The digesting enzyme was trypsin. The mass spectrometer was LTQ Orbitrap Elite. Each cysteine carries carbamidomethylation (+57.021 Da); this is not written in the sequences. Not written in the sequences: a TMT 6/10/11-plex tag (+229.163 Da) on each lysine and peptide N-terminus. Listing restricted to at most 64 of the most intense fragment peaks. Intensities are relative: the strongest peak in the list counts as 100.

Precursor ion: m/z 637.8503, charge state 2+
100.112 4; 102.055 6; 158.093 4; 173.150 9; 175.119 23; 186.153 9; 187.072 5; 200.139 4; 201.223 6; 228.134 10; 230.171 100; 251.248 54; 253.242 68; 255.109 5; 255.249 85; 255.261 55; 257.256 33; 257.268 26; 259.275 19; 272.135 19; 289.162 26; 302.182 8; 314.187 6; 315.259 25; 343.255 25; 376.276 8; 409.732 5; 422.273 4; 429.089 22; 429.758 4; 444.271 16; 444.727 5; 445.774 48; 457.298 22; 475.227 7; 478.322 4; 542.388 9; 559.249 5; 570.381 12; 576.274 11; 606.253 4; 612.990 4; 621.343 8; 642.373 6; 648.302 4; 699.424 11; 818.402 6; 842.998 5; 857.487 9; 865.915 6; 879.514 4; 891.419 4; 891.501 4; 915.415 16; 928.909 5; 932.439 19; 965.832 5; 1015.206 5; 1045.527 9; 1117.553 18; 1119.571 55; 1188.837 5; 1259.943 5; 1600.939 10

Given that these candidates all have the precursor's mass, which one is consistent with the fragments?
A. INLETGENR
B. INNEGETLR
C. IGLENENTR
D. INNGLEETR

INLETGENR, option A. The matched b and y ions number 11 for A, 5 for B, 3 for C and 5 for D.

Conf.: secure, 99%
Peak identities: y1 175.119, y2 289.162, y4 475.227, y5 576.274, y7 818.402, y8 932.439, b1 343.255, b2 457.298, b3 570.381, b4 699.424, b6 857.487, y1-NH3 158.093, y2-NH3 272.135, y5-NH3 559.249, y8-NH3 915.415, a1 315.259, a3 542.388, E immonium 102.055, whole tag 230.171